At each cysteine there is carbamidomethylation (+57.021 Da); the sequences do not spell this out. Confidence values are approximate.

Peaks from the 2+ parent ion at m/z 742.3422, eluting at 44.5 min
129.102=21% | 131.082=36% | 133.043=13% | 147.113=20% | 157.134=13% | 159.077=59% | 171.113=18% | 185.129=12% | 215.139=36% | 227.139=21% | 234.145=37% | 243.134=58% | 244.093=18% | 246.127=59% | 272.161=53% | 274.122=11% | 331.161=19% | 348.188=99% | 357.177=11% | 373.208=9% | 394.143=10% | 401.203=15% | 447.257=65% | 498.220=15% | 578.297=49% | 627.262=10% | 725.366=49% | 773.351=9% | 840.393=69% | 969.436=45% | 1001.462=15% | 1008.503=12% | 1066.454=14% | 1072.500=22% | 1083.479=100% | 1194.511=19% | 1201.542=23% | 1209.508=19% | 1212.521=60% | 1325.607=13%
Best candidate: SALENEDFMVNSK (99%)
PTMs: none
Monoisotopic mass: 1482.6661 Da
Mass error: +2.6 ppm
Share of listed intensity explained: 82%
Bond coverage: 11 of 12
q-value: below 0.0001
Marked peaks:
y1-H2O 129.102
a2 131.082
y1 147.113
int(AL-CO) 157.134
b2 159.077
int(AL) 185.129
int(LE-CO) 215.139
y2 234.145
int(LE) 243.134
int(EN) 244.093
b3 272.161
y3-NH3 331.161
y3 348.188
int(LEN) 357.177
a4 373.208
int(DFM) 394.143
b4 401.203
y4 447.257
b5-NH3 498.220
y5 578.297
b6-NH3 627.262
y6 725.366
y7 840.393
y8 969.436
y9-NH3 1066.454
y9 1083.479
y10-H2O 1194.511
y10 1212.521
y11 1325.607

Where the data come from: Species in the dataset: Sulfurospirillum multivorans and Sulfurospirillum cavolei NBRC 109482. The sample: material: cells; extract: crude extract, short SDS gel cleanup. Digestion enzyme: trypsin. Instrument and fragmentation method: Orbitrap Fusion, HCD.